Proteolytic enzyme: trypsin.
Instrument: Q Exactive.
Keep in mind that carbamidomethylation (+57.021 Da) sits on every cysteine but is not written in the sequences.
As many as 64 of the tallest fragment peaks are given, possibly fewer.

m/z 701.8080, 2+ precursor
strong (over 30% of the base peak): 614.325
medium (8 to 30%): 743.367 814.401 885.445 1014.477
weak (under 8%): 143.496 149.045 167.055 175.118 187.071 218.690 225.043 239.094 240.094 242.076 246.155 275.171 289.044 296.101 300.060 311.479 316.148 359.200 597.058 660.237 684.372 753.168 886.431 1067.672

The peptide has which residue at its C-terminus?
R, that is, arginine.

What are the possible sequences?
DSGEEAAEPSAPSR
Probability: 0.99

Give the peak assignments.
175.118 [y1] | 359.200 [y3] | 614.325 [y6] | 743.367 [y7] | 814.401 [y8] | 885.445 [y9] | 1014.477 [y10] | 660.237 [b7] | 242.076 [b3-18] | 187.071 [int GE]

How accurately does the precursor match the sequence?
theoretical_mz=701.8077; error=+0.4 ppm.

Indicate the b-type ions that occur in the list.
b7.